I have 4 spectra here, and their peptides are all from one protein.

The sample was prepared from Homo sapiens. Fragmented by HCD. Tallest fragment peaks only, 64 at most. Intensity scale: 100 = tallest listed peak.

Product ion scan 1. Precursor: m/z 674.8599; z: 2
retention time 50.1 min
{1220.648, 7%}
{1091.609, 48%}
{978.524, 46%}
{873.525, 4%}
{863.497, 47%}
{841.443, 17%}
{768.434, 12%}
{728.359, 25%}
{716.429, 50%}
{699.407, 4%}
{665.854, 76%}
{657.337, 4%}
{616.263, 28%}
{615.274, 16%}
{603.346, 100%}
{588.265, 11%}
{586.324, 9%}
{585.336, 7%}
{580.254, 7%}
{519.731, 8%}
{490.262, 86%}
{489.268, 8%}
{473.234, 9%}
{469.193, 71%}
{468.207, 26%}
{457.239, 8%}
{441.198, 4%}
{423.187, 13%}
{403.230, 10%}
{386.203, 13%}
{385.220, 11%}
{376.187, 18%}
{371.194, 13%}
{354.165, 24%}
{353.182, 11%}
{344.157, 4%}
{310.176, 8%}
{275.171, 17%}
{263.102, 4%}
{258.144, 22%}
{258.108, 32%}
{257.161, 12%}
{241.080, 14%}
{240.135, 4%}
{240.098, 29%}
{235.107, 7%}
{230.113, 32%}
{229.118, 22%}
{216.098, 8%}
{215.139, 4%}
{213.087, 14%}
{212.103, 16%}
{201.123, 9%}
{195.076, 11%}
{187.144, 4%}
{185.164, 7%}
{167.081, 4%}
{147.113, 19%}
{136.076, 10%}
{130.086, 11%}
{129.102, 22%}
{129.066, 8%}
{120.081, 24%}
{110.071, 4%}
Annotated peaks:
y1 +K 147.113
y2 +Q 275.171
y3 +Q 403.230
y4 +S 490.262
y5 +L 603.346
y6 +I 716.429
y7 +F 863.497
y8 +D 978.524
y9 +L 1091.609
y10 +E 1220.648
b2 +QE 258.108
b3 +L 371.194
y1-H2O 129.102
y1-NH3 130.086
y2-H2O 257.161
y2-NH3 258.144
y3-H2O 385.220
y3-NH3 386.203
y4-NH3 473.234
y5-H2O 585.336
y5-NH3 586.324
y6-NH3 699.407
b2-H2O 240.098
b2-NH3 241.080
b3-H2O 353.182
b3-NH3 354.165
b4-H2O 468.207
b4-NH3 469.193
b5-H2O 615.274
b5-NH3 616.263
b6-H2O 728.359
b7-H2O 841.443
a2 230.113
parent-H2O++ 665.854
internal LS 201.123
internal SQ 216.098
internal LD 229.118
internal DF-CO 235.107
internal DF 263.102
internal SQQ 344.157
internal LDF 376.187
internal LSQQ 457.239
internal LDFI 489.268
F immonium 120.081
Suggested sequence: QELDFILSQQK, firm

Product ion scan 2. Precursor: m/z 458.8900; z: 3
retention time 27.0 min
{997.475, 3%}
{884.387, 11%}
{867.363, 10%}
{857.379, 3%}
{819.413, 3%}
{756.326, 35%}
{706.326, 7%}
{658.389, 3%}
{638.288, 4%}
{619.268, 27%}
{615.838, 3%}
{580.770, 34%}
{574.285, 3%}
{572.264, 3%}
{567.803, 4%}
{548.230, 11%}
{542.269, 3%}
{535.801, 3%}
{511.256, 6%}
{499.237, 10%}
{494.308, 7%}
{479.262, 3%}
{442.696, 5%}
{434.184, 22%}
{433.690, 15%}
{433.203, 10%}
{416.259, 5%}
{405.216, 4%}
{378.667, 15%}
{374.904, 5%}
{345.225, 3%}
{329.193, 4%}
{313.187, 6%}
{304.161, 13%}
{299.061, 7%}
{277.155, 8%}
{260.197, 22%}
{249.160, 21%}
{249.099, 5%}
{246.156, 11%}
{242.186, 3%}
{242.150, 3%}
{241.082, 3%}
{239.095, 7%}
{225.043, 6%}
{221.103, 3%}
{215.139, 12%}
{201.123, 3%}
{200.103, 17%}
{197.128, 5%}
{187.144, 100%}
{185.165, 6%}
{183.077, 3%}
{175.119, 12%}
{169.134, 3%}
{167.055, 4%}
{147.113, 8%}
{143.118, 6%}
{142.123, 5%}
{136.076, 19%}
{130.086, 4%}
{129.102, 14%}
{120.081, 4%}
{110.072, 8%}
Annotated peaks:
y1 +R 175.119
y2 +E 304.161
y3 +E 433.203
y4 +D 548.230
y5 +A 619.268
y6 +H 756.326
y6++ 378.667
y7 +Q 884.387
y7++ 442.696
y8 +L 997.475
y8++ 499.237
y9++ +Y 580.770
b2 +TI 215.139
y7-NH3 867.363
y7-H2O++ 433.690
y7-NH3++ 434.184
b2-H2O 197.128
b7-H2O++ 405.216
a2 187.144
internal LQ 242.150
internal IY-CO 249.160
internal IY 277.155
internal YLQH 542.269
H immonium 110.072
Y immonium 136.076
Suggested sequence: TIYLQHADEER, good

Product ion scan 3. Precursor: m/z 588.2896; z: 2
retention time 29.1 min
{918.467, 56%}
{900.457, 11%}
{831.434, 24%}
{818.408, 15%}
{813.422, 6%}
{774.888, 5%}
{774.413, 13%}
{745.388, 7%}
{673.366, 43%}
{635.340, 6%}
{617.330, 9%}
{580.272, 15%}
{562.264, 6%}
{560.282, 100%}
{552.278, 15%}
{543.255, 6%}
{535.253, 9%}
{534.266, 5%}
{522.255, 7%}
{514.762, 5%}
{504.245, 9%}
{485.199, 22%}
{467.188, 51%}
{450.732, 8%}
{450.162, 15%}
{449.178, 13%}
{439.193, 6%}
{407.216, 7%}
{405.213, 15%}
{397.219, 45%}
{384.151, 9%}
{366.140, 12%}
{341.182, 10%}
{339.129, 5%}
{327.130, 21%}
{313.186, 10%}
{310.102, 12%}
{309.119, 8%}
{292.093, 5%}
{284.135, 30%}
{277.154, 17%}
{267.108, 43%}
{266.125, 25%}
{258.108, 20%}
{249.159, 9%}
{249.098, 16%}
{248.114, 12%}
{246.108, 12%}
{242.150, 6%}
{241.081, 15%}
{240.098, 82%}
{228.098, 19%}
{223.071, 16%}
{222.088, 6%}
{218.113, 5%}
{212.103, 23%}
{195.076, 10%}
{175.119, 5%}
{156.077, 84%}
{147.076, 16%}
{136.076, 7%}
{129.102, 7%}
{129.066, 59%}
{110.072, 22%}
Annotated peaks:
y1 +H 156.077
y2 +Q 284.135
y3 +L 397.219
y4 +Y 560.282
y5 +I 673.366
y6 +T 774.413
y7 +G 831.434
y8 +S 918.467
b2 +EQ 258.108
y2-H2O 266.125
y2-NH3 267.108
y4-NH3 543.255
y7-H2O 813.422
y7-H2O++ 407.216
y8-H2O 900.457
y8-H2O++ 450.732
y9-H2O++ 514.762
b2-H2O 240.098
b2-NH3 241.081
b3-H2O 327.130
b4-H2O 384.151
b5-H2O 485.199
internal SGT-H2O 228.098
internal LQ 242.150
internal SGT 246.108
internal IY-CO 249.159
internal IY 277.154
internal YLQ 405.213
H immonium 110.072
Y immonium 136.076
Suggested sequence: EQSGTIYLQH, firm

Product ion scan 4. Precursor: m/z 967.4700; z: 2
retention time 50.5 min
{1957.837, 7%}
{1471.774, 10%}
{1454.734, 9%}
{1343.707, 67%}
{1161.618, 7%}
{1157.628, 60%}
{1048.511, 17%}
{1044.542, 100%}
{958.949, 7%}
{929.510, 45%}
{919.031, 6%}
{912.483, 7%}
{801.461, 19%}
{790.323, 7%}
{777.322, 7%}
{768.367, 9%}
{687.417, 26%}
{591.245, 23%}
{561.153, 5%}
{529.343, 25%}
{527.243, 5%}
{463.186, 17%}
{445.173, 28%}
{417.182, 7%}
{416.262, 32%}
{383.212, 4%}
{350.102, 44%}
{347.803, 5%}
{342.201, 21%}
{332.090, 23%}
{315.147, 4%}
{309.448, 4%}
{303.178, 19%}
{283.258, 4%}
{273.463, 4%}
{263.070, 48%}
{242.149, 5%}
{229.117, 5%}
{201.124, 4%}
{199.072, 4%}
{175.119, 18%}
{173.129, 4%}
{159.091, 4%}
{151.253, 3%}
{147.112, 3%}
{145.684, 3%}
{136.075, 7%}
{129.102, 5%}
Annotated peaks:
y1 +R 175.119
y2 +Q 303.178
y3 +L 416.262
y4 +L 529.343
y6 +SA 687.417
y7 +N 801.461
y8 +Q 929.510
y9 +D 1044.542
y10 +I 1157.628
y11 +W 1343.707
y12 +Q 1471.774
b2 +M(+15.99)D 263.070
b3 +S 350.102
b4 +L 463.186
b5 +Q 591.245
b6 +W 777.322
y8-NH3 912.483
y12-NH3 1454.734
b2-CH4SO 199.072
b3-H2O 332.090
b4-H2O 445.173
b5-CH4SO 527.243
internal SL-CO 173.129
internal SL 201.124
internal ID 229.117
internal LQ 242.149
internal QW 315.147
W immonium 159.091
Suggested sequence: M(+15.99)DSLQWIDQNSALLQR, good

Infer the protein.
Nuclear pore glycoprotein p62 (NUP62, P37198).

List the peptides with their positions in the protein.
QELDFILSQQK (391-401), EQSGTIYLQH (416-425), TIYLQHADEER (420-430), MDSLQWIDQNSALLQR (482-497).

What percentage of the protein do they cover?
The covered part amounts to 42 of 522 residues (8%).